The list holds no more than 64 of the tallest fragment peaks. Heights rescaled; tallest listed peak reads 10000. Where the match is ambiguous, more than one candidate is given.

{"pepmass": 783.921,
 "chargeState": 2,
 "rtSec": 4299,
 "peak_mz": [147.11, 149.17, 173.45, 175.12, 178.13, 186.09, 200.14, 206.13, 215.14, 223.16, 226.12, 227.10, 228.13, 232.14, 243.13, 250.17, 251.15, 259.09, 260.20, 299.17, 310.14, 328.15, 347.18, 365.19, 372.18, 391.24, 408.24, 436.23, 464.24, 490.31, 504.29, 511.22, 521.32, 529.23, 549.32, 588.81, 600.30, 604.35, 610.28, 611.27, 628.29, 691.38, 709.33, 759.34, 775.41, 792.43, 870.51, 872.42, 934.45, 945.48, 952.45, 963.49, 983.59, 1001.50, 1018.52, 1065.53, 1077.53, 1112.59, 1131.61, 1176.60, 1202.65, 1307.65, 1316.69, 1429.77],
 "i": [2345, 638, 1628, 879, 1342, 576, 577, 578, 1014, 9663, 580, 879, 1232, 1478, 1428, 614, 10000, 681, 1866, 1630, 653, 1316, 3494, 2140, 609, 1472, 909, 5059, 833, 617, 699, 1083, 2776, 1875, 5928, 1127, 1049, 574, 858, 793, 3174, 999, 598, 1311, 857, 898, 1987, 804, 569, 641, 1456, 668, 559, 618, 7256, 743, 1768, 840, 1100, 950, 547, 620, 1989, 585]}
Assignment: HLNALPETSNVMLK (prob. 0.99)
Mods: none; Calculated monoisotopic mass: 1565.8236 Da; Share of listed intensity explained: 76%; Bond coverage: 12 of 13; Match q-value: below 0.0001; Protein: Fructose-bisphosphate aldolase class 1 (fda, Q8RGH3); Organism: Fusobacterium nucleatum; Observed mass: 1565.827 Da; Order taken from the database: P6-E7
Labelled peaks: 147.11 -> y1; 186.09 -> int(NA); 200.14 -> int(LN-28); 223.16 -> a2; 227.10 -> int(PE); 228.13 -> int(LN); 251.15 -> b2; 260.20 -> y2; 299.17 -> int(LNA); 310.14 -> int(PET-18); 328.15 -> int(PET); 347.18 -> b3-18; 365.19 -> b3; 391.24 -> y3; 408.24 -> a4; 436.23 -> b4; 490.31 -> y4; 521.32 -> a5; 529.23 -> int(PETSN); 549.32 -> b5; 588.81 -> b11^2; 604.35 -> y5; 628.29 -> int(PETSNV); 691.38 -> y6; 775.41 -> b7; 792.43 -> y7; 945.48 -> b9-18; 963.49 -> b9; 1001.50 -> y9-17; 1018.52 -> y9; 1077.53 -> b10; 1131.61 -> y10; 1176.60 -> b11; 1202.65 -> y11; 1307.65 -> b12; 1316.69 -> y12; 1429.77 -> y13

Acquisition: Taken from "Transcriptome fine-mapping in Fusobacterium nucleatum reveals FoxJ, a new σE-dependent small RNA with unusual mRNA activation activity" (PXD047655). Species: Fusobacterium nucleatum subsp. nucleatum ATCC 23726. Recorded for this sample: strain: ATCC 23726; material: cells; genome: NZ_CP028109.1. Peptides were generated by digestion with trypsin. MS instrument: Orbitrap Fusion | fragmentation: HCD.